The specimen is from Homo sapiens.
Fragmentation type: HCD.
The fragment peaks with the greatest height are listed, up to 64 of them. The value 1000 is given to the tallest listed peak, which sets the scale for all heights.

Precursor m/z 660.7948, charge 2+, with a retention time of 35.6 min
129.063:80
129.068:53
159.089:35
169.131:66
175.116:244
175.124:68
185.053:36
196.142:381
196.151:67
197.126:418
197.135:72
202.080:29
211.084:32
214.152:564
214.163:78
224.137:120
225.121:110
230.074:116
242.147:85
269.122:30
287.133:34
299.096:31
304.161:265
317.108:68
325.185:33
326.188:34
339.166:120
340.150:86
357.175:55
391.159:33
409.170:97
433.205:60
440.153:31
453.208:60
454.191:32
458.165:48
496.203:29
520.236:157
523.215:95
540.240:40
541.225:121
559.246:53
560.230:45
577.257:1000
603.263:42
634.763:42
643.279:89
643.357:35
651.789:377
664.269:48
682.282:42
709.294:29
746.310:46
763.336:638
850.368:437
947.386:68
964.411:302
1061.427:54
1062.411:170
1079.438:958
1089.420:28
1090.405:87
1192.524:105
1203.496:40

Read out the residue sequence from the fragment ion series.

The precursor is at m/z 660.7948, its charge is 2+, and its neutral mass is 1319.575 Da.

y series read C-terminus first; origin at water plus a proton (19.018):
y1 175.116: +156.098 = R
y2 304.161: +129.045 = E
y3 433.205: +129.044 = E
y4 520.236: +87.031 = S
y5 577.257: +57.021 = G
y6 763.336: +186.079 = W
y7 850.368: +87.032 = S
y8 964.411: +114.043 = N
y9 1079.438: +115.027 = maybe D
y10 1192.524: +113.086 = L/I
Beyond the last y ion, up to the whole peptide (MH+): 128.06 = Q

Start at 1.007 (a proton) and follow the b series from the N-terminus:
b2 242.147: +241.140 = perhaps L/I + Q (order unknown)
b3 357.175: +115.028 = maybe D

Result: QL<gap 115.028>NSWGSEER, incomplete where a mass is shown. Any L could be I.

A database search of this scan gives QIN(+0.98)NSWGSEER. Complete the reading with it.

115.028 = N(+0.98) (calculated 115.027)
Peptide mass: 1319.574 Da (calculated).

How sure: 99%
Peak labels: 159.089 immonium W; 175.116 y1; 214.152 a2; 224.137 b2-18; 225.121 b2-17; 242.147 b2; 287.133 y2-17; 299.096 int. N(+0.98)NS-18; 304.161 y2; 317.108 int. N(+0.98)NS; 339.166 b3-18; 340.150 b3-17; 357.175 b3; 433.205 y3; 453.208 b4-18; 454.191 b4-17; 520.236 y4; 540.240 b5-18; 541.225 b5-17; 559.246 y5-18; 560.230 y5-17; 577.257 y5; 651.789 precursor-18(2+); 746.310 y6-17; 763.336 y6; 850.368 y7; 947.386 y8-17; 964.411 y8; 1061.427 y9-18; 1062.411 y9-17; 1079.438 y9; 1192.524 y10